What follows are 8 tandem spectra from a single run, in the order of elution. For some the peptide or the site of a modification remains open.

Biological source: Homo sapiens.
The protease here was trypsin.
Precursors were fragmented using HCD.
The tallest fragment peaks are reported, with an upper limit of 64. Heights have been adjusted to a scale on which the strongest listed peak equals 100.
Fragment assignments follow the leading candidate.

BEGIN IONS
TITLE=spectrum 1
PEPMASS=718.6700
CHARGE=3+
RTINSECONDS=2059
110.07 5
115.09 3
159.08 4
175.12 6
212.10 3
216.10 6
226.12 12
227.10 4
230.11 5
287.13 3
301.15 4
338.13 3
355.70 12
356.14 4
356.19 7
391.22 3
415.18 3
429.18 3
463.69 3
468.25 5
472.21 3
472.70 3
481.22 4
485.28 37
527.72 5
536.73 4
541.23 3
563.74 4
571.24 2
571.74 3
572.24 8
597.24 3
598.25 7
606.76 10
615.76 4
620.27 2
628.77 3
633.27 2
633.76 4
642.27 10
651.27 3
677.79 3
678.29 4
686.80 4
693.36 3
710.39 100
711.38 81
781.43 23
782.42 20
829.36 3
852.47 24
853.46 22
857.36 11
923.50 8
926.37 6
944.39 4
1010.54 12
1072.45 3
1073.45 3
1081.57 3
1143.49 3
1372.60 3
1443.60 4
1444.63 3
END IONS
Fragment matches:
y1 +R 175.12
y5 485.28
y7 +PQ 710.39
y7++ 355.70
y8 +A 781.43
y8++ 391.22
y9 +A 852.47
y10 +A 923.50
y11 +S 1010.54
y12 +A 1081.57
b3 +MSH 356.14
b4++ +P 227.10
b6 +SG 597.24
b8 +PY 857.36
b8++ 429.18
b9 +S 944.39
b9++ 472.70
b10 +Q 1072.45
b10++ 536.73
b11 +A 1143.49
b11++ 572.24
b12++ +S 615.76
b13++ +A 651.27
b14 +A 1372.60
b14++ 686.80
y5-NH3 468.25
y7-NH3 693.36
b3-H2O 338.13
b9-H2O 926.37
b9-H2O++ 463.69
b10-H2O++ 527.72
b12-H2O++ 606.76
b13-H2O++ 642.27
b14-H2O++ 677.79
b14-NH3++ 678.29
a8 829.36
internal AS 159.08
internal ASA-H2O 212.10
internal SQ 216.10
internal PQ 226.12
internal ASA 230.11
internal SQA 287.13
internal ASAA 301.15
H immonium 110.07
b6 isotope 598.25
b10 isotope 1073.45
Possible identities:
1. MSHPSGPYSQASAAAPQPAAAR with an M+1 precursor, fairly confident
Calculated mass: 2152.0120 Da | Protein match: Rabphilin-3A (RPH3A, Q9Y2J0) | Precursor neutral mass: 2152.988 Da (M+1 peak)

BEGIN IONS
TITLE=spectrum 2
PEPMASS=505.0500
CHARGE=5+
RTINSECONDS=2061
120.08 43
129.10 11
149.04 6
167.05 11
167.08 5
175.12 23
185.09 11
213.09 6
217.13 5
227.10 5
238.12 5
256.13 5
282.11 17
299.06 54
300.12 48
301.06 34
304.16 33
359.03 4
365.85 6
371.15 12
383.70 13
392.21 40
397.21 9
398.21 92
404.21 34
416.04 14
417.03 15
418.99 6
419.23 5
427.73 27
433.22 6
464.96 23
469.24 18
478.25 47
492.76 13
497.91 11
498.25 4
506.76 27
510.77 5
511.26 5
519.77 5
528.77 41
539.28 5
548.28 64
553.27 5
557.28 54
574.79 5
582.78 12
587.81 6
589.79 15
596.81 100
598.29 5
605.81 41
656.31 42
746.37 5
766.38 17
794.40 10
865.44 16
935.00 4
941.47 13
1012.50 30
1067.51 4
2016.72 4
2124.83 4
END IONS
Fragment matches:
y1 +R 175.12
y2 +E 304.16
y6++ 392.21
y7++ +A 427.73
y8++ +T 478.25
y9++ +T 528.77
y10++ +G 557.28
y11++ +P 605.81
y11+++ 404.21
y20^5 433.22
b8 941.47
b9 +A 1012.50
b9++ 506.76
b12++ +PSD 656.31
y6-NH3 766.38
y6-NH3++ 383.70
y8-H2O++ 469.24
y9-H2O++ 519.77
y10-H2O++ 548.28
y11-H2O++ 596.81
y14-H2O++ 746.37
b5-H2O 598.29
b9-NH3++ 498.25
b11-H2O++ 589.79
a2 217.13
internal PS-H2O 167.08
internal PS 185.09
internal PD 213.09
internal PE 227.10
internal APS-H2O 238.12
internal APS 256.13
internal PSD-H2O 282.11
internal PSD 300.12
internal APSD 371.15
internal PEVA 397.21
F immonium 120.08
Possible identities:
1. FPDQKPEVAPSDPGTTAPPREER, fairly confident
Calculated mass: 2520.2245 Da | Protein match: Rabphilin-3A (RPH3A, Q9Y2J0) | Precursor neutral mass: 2520.214 Da

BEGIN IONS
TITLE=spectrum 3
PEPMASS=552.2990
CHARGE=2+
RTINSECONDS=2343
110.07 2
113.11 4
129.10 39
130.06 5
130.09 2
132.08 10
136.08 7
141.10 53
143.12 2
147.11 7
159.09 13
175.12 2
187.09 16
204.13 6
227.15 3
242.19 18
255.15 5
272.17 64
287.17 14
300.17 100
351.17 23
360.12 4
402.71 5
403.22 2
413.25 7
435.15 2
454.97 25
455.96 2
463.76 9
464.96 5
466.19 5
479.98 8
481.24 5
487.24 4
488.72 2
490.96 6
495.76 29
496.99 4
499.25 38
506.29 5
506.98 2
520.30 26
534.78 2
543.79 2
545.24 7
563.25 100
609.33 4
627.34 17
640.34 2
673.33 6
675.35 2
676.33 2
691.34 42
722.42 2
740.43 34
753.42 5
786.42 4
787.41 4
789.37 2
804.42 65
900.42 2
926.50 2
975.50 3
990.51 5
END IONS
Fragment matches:
y1 +K 147.11
y2 +G 204.13
y3 +M(+15.99) 351.17
y4 +D 466.19
y5 +P 563.25
y6 +K 691.34
y7 +L 804.42
y7++ 402.71
y8 +W 990.51
y8++ 495.76
b2 +LW 300.17
b3 +L 413.25
b6 +KPD 753.42
y1-H2O 129.10
y1-NH3 130.09
y3-CH4SO 287.17
y5-CH4SO 499.25
y5-H2O 545.24
y6-CH4SO 627.34
y6-H2O 673.33
y7-CH4SO 740.43
y7-H2O 786.42
y8-CH4SO 926.50
y8-CH4SO++ 463.76
y8-NH3++ 487.24
a2 272.17
prec-CH4SO++ 520.30
internal LK 242.19
internal PDM(+15.99) 360.12
W immonium 159.09
Possible identities:
1. LWLKPDM(+15.99)GK, confident
Calculated mass: 1102.5845 Da | Protein match: Rabphilin-3A (RPH3A, Q9Y2J0) | Precursor neutral mass: 1102.583 Da

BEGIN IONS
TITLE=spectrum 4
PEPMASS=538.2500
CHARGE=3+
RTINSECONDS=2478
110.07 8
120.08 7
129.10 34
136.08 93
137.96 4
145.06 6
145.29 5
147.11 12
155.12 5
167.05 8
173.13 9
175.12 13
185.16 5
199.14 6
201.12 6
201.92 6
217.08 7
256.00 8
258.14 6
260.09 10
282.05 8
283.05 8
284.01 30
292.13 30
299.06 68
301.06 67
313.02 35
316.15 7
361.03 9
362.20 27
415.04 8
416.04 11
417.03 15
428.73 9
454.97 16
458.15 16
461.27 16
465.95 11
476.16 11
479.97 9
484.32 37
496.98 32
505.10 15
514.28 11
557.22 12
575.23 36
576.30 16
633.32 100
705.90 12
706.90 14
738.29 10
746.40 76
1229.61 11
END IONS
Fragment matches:
y1 +K 147.11
y3 +SQ 362.20
y4 +V 461.27
y5 +D 576.30
y6 +G 633.32
y7 +L 746.40
b2 +SG 145.06
b3 +D 260.09
b5 +SE 476.16
b6 +V 575.23
b7 +Y 738.29
y1-H2O 129.10
y2-NH3 258.14
b5-H2O 458.15
b6-H2O 557.22
internal SE 217.08
internal SEV 316.15
Y immonium 136.08
Possible identities:
1. SGDSEVYQ(+0.98)LGDVSQK, tentative
2. SGDSEVYQLGDVSQK with an M+1 precursor, tentative
The 1 Da shift has two readings: isotope or deamidation.
Protein match: Single-stranded DNA-binding protein, mitochondrial (SSBP1, Q04837) | Precursor neutral mass: 1611.728 Da

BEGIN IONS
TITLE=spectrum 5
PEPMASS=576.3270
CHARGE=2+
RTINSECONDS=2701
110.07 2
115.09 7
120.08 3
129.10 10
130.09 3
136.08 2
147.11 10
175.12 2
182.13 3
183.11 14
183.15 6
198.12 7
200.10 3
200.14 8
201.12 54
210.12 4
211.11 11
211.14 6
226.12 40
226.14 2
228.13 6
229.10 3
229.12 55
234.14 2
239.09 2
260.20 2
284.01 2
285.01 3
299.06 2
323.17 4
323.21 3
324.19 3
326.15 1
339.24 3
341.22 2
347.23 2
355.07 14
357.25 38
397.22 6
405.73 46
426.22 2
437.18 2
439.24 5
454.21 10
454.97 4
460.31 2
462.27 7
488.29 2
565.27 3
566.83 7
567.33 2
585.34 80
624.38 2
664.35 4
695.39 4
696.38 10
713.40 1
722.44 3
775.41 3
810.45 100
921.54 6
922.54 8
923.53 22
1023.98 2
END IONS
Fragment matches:
y1 +K 147.11
y2 +I 260.20
y3 +P 357.25
y4 +M 488.29
y5 +P 585.34
y6 +Q 713.40
y7 +P 810.45
y7++ 405.73
y8 +L 923.53
y8++ 462.27
b2 +Q(+0.98)V 229.12
y1-H2O 129.10
y1-NH3 130.09
y3-H2O 339.24
y6-NH3 696.38
y7-NH3++ 397.22
b2-H2O 211.11
b3-H2O 324.19
a2 201.12
prec-H2O++ 567.33
internal LP-CO 183.15
internal PQ-CO 198.12
internal LP 211.14
internal PQ 226.12
internal PM 229.10
internal PQP 323.17
internal PMP 326.15
internal PMPI 439.24
internal PQPM 454.21
internal PQPMPI 664.35
Possible identities:
1. Q(+0.98)VLPQPMPIK, fairly confident
Calculated mass: 1150.6420 Da | Protein match: Rabphilin-3A (RPH3A, Q9Y2J0) | Precursor neutral mass: 1150.639 Da

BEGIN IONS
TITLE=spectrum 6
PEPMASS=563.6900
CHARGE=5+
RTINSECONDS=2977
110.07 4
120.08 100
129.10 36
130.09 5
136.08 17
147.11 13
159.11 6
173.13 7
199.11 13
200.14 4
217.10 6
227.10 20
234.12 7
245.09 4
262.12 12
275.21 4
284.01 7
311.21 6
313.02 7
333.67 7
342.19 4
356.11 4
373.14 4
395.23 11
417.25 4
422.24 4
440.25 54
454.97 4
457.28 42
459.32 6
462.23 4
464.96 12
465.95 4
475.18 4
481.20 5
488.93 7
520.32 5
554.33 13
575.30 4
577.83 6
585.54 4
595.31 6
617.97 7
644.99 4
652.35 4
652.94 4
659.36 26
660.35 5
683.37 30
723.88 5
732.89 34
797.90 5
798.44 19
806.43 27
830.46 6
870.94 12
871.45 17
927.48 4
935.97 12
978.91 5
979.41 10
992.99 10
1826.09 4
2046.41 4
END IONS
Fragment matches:
y1 +K 147.11
y2 +K 275.21
y4 +LA 459.32
y7 +HSD 798.44
y9++ +IK 520.32
y10++ +D 577.83
y11++ +Y 659.36
y12++ +F 732.89
y12+++ 488.93
y13++ +F 806.43
y14++ +E 870.94
b4 457.28
b5 +P 554.33
b6 +E 683.37
b6++ 342.19
y1-H2O 129.10
y1-NH3 130.09
y12-H2O++ 723.88
b4-NH3 440.25
b6-NH3++ 333.67
internal PE-CO 199.11
internal AK 200.14
internal PE 227.10
internal FN-CO 234.12
internal FN 262.12
H immonium 110.07
F immonium 120.08
Y immonium 136.08
y14++ isotope 871.45
Possible identities:
1. KTLNPEFNEEFFYDIKHSDLAKK with an M+1 precursor, fairly confident
2. KTLNPEFN(+0.98)EEFFYDIKHSDLAKK, doubtful
The 1 Da shift has two readings: isotope or deamidation.
Calculated mass: 2812.4072 Da | Protein match: Rabphilin-3A (RPH3A, Q9Y2J0) | Precursor neutral mass: 2813.414 Da (M+1 peak)

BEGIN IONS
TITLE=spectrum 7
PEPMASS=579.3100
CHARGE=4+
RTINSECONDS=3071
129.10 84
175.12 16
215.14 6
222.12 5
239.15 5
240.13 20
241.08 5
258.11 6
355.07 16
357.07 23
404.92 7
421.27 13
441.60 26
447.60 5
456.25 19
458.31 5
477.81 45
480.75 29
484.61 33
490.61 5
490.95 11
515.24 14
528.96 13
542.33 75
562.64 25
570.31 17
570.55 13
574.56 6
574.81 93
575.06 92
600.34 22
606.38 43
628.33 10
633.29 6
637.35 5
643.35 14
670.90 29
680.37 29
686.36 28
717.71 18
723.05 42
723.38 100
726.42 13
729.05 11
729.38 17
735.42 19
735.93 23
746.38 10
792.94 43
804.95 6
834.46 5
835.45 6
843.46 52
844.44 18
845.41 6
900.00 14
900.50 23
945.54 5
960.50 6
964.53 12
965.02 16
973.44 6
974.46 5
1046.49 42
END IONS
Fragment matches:
y1 +R 175.12
y4 +VIA 458.31
y7++ +INR 421.27
y8++ +I 477.81
y9++ +E 542.33
y10++ +K 606.38
y11++ +E 670.90
y11+++ 447.60
y12++ +E 735.42
y12+++ 490.61
y13++ +D 792.94
y13+++ 528.96
y14++ +T 843.46
y14+++ 562.64
y15++ +L 900.00
y15+++ 600.34
y16++ +E 964.53
y16+++ 643.35
y17+++ +E 686.36
y18+++ +Q 729.05
b4 515.24
b5 +L 628.33
b6 +T 729.38
b8 +DE 973.44
y12-H2O++ 726.42
y14-H2O++ 834.46
b2-H2O 239.15
b2-NH3 240.13
prec-H2O++++ 574.56
prec-NH3++++ 574.81
internal LT 215.14
internal QE 258.11
y12+++ isotope 490.95
prec-NH3++++ isotope 575.06
y12++ isotope 735.93
y15++ isotope 900.50
y16++ isotope 965.02
Possible identities:
1. KQEELTDEEKEIINRVIAR with an M+1 precursor, fairly confident
Calculated mass: 2312.2336 Da | Protein match: Rabphilin-3A (RPH3A, Q9Y2J0) | Precursor neutral mass: 2313.211 Da (M+1 peak)

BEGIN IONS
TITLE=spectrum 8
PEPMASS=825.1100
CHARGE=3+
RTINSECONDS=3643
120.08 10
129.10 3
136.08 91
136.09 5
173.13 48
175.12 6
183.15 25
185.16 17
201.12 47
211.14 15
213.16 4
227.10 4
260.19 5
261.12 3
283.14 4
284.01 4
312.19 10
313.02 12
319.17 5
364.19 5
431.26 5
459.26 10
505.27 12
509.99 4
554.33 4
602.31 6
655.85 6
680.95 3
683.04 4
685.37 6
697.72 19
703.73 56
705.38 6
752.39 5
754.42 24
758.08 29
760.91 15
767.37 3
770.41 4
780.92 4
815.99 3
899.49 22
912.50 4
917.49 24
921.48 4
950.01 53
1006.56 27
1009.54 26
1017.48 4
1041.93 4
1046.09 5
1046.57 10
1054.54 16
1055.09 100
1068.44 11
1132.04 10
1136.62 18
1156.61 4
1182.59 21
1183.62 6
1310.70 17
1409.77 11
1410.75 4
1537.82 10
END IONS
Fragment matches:
y1 +R 175.12
y6 754.42
y7 +Y 917.49
y8 +H 1054.54
y9 +Q 1182.59
y10 +K 1310.70
y10++ 655.85
y11 +V 1409.77
y11++ 705.38
y12 +Q 1537.82
y14++ +FI 899.49
y15++ +T 950.01
y16++ +L 1006.56
y17++ +P 1055.09
y17+++ 703.73
y18++ +Y 1136.62
y18+++ 758.08
b2 +SL 201.12
b3 +Y 364.19
y12-NH3++ 760.91
y17-H2O++ 1046.09
a2 173.13
internal PL-CO 183.15
internal VL-CO 185.16
internal PL 211.14
internal VL 213.16
internal YP 261.12
internal PLT 312.19
internal PLTF 459.26
F immonium 120.08
Y immonium 136.08
Possible identities:
1. SLYPLTFIQVKQHYGFVLYR with an M+1 precursor, fairly confident
Calculated mass: 2471.3365 Da | Protein match: Beta-galactosidase (GLB1, P16278) | Precursor neutral mass: 2472.308 Da (M+1 peak)